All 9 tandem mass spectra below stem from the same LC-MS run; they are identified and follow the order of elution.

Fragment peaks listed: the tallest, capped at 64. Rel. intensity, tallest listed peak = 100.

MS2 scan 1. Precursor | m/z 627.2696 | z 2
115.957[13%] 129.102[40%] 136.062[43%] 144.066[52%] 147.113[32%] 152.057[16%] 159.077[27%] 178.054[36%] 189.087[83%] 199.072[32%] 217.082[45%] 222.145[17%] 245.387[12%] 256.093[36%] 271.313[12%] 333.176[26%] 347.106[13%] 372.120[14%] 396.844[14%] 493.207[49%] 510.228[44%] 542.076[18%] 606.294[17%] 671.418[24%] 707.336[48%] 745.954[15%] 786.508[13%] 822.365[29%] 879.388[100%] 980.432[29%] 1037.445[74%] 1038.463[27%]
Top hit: DTGTGDTLC[+57.0215]GEK [99%]
Peak labels: 129.102: y1-H2O, 147.113: y1, 159.077: int. TG, 189.087: a2, 199.072: b2-H2O, 217.082: b2, 256.093: b3-H2O, 333.176: y3, 493.207: y4, 510.228: y10-H2O(2+), 606.294: y5, 707.336: y6, 822.365: y7, 879.388: y8, 980.432: y9, 1037.445: y10

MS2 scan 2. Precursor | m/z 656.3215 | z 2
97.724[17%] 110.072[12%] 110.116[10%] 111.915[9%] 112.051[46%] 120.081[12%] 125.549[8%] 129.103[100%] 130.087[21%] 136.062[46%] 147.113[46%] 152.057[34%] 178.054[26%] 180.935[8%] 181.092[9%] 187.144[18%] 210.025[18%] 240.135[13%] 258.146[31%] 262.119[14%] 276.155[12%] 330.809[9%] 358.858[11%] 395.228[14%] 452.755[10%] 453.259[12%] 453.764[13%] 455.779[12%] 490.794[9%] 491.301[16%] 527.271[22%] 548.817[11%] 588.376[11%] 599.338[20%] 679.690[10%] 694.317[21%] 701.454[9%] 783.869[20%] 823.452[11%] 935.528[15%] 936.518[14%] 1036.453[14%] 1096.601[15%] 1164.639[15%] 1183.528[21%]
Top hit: KFLNDSNMSQK [90%]
Peak labels: 120.081: imm F, 129.103: y1-H2O, 130.087: y1-NH3, 147.113: y1, 258.146: y2-NH3, 694.317: y6, 1036.453: y9, 1183.528: y10

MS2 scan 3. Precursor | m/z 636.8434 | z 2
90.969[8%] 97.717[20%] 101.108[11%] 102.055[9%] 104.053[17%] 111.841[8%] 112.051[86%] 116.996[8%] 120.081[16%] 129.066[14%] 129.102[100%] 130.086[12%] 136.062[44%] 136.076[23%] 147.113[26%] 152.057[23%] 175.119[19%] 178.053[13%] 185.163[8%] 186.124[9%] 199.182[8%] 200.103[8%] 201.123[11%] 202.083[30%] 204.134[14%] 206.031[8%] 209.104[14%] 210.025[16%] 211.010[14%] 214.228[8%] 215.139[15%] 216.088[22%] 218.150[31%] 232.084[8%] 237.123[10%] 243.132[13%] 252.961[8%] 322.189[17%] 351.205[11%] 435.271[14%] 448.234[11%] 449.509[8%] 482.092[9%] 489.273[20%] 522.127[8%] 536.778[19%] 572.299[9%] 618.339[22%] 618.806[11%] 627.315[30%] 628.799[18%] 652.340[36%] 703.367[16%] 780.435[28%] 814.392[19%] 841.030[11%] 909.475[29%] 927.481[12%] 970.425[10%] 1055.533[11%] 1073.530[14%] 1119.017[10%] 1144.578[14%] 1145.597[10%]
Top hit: KAQELDELQAK [99%]
Organism: Staphylococcus aureus
Peak labels: 101.108: a1, 102.055: imm E, 129.102: y1-H2O, 130.086: y1-NH3, 147.113: y1, 201.123: y2-NH3, 218.150: y2, 703.367: y6, 814.392: b7, 909.475: b8-H2O, 927.481: b8, 1055.533: b9, 1073.530: y9, 1144.578: y10

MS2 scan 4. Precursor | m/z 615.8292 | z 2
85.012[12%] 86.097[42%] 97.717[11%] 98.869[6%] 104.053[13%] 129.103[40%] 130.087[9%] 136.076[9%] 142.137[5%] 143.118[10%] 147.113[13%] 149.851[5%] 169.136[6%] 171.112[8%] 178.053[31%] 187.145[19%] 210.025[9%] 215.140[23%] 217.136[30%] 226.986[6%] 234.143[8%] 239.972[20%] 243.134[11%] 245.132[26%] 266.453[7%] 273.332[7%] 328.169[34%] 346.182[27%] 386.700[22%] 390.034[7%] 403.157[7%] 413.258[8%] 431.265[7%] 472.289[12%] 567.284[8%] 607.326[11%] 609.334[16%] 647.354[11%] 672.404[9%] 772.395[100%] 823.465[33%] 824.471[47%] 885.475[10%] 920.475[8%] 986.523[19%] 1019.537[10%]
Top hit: MLTIPEKENR [90%]
Peak labels: 86.097: imm L/I, 104.053: imm M, 187.145: int. LT-CO, 215.140: int. LT, 217.136: a2, 245.132: b2, 328.169: b3-H2O, 346.182: b3, 386.700: y6(2+), 772.395: y6, 885.475: y7, 986.523: y8

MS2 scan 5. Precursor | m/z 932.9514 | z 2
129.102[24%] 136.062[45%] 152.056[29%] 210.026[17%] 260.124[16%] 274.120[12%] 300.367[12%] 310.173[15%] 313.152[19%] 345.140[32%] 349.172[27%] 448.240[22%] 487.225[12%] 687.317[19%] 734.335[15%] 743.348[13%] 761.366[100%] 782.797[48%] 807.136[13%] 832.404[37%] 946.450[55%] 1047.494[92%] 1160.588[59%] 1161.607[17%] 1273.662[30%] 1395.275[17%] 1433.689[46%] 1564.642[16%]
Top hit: TASATC[+57.0215]LLTNAPSEVSDK [99%]
Organism: Staphylococcus aureus
Peak labels: 129.102: y1-H2O, 260.124: b3, 274.120: int. C[+57.0215]L, 313.152: b4-H2O, 349.172: y3, 448.240: y4, 687.317: b7-H2O, 743.348: y7-H2O, 761.366: y7, 832.404: y8, 946.450: y9, 1047.494: y10, 1160.588: y11, 1273.662: y12, 1433.689: y13

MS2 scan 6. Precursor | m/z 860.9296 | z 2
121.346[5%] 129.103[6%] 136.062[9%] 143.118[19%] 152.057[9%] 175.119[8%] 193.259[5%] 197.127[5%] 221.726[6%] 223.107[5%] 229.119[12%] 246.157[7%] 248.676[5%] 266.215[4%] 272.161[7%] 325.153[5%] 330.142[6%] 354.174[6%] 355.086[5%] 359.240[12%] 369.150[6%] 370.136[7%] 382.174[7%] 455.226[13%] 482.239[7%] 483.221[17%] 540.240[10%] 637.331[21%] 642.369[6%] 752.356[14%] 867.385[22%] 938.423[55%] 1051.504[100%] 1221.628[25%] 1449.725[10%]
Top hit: GITGGNGILADDYDIAR [99%]
Peak labels: 143.118: a2, 175.119: y1, 229.119: int. DI, 246.157: y2, 272.161: b3, 330.142: int. TGGN, 359.240: y3, 482.239: b6-H2O, 483.221: b6-NH3, 540.240: b7-NH3, 637.331: y5, 752.356: y6, 867.385: y7, 938.423: y8, 1051.504: y9

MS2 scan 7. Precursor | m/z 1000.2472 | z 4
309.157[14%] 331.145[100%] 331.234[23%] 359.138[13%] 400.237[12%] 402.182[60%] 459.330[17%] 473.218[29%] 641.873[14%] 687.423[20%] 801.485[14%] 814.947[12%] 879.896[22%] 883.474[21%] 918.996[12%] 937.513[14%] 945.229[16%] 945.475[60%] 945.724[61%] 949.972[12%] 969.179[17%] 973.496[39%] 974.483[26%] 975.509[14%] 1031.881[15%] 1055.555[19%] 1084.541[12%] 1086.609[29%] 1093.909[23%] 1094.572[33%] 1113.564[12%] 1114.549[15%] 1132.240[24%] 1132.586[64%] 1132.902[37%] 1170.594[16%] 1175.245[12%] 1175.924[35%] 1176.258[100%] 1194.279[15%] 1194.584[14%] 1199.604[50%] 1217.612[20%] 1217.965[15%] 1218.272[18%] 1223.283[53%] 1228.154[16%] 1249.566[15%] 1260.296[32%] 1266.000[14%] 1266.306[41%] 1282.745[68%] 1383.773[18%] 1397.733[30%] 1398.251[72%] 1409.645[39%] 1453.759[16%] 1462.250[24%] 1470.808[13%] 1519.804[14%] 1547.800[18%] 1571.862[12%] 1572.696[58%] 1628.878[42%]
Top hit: AMQAAMDDAGIEPKDVQYLNAHGTSTPVGDLNEVKAIK [99%]
Peak labels: 331.145: b3, 331.234: y3, 402.182: b4, 459.330: y4, 473.218: b5, 641.873: y12(2+), 801.485: y7, 814.947: y16(2+), 883.474: y17(2+), 918.996: y18(2+), 1031.881: y29(3+), 1055.555: y30(3+), 1086.609: y10, 1093.909: y31(3+), 1132.240: y32(3+), 1175.924: y33(3+), 1176.258: y33(3+) iso1, 1199.604: y34(3+), 1223.283: y35(3+), 1282.745: y12, 1383.773: y13, 1397.733: y26(2+), 1453.759: y27-NH3(2+), 1462.250: y27(2+), 1470.808: y14, 1571.862: y15, 1628.878: y16

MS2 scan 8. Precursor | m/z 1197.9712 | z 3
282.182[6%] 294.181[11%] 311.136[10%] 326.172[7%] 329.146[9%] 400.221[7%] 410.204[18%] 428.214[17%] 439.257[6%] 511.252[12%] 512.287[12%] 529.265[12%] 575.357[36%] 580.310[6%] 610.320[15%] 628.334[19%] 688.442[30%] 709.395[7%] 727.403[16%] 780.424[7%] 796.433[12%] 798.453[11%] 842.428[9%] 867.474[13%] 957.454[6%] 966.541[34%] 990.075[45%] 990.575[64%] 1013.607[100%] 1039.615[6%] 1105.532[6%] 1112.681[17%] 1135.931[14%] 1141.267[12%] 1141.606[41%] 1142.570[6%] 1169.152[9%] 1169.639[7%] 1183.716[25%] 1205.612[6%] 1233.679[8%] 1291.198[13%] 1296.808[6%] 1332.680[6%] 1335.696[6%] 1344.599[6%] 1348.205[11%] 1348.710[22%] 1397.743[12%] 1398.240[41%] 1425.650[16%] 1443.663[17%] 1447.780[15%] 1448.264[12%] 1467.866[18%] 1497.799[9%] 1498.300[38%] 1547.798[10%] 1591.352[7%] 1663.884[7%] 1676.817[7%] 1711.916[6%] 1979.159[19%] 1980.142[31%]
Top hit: GIPGSSVTVVDDEGNSVPANTKGNIAVPLDLPALFK [90%]
Peak labels: 282.182: int. LPA, 294.181: y2, 326.172: int. PLD, 329.146: int. PGSS, 428.214: int. PGSSV, 439.257: int. PLDL, 512.287: int. PANTK, 529.265: int. PGSSVT, 575.357: y5, 580.310: b7-H2O, 688.442: y6, 780.424: b9-H2O, 990.075: y19(2+), 990.575: y19(2+) iso1, 1013.607: y9, 1039.615: y20(2+), 1112.681: y10, 1141.267: y34(3+), 1141.606: y34(3+) iso1, 1183.716: y11, 1296.808: y12, 1348.205: y26(2+), 1348.710: y26(2+) iso1, 1397.743: y27(2+), 1467.866: y14, 1497.799: y29(2+), 1979.159: y19

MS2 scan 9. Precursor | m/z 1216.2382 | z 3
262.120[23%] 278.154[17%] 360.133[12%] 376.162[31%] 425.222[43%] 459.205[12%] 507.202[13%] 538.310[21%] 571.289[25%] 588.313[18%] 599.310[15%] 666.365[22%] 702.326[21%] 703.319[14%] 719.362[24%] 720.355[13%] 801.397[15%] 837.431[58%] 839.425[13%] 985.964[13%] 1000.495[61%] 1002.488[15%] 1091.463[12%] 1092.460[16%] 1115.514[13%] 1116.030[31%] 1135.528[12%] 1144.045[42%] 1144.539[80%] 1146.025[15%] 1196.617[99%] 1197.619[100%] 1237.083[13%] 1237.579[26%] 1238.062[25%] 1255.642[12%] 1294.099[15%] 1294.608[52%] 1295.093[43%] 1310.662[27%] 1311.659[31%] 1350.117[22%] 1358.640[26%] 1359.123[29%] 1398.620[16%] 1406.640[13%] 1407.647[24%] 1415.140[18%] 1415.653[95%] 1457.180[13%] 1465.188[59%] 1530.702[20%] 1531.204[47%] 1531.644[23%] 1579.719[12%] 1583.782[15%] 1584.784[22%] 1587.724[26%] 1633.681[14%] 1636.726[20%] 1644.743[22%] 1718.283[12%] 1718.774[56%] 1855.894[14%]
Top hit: VIFNNMVNQNWGPYDRDSWNPVYGNQLFMK [99%]
Peak labels: 278.154: y2, 360.133: int. NNM, 376.162: int. FNN, 425.222: y3, 459.205: int. NNMV, 507.202: int. FNNM, 538.310: y4, 571.289: b5-NH3, 588.313: b5, 666.365: y5, 702.326: b6-NH3, 719.362: b6, 801.397: b7-NH3, 837.431: y7, 1000.495: y8, 1115.514: y18(2+), 1135.528: y19-NH3(2+), 1144.045: y19(2+), 1144.539: y19(2+) iso1, 1196.617: y10, 1197.619: y10 iso1, 1237.083: y20(2+), 1237.579: y20(2+) iso1, 1294.099: y21(2+), 1310.662: y11, 1311.659: y11 iso1, 1406.640: y23-NH3(2+), 1415.140: y23(2+), 1583.782: y13, 1584.784: y13 iso1

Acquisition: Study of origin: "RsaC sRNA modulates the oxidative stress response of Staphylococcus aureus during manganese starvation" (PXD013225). The sample was sourced from Staphylococcus aureus. The proteins were cleaved with trypsin.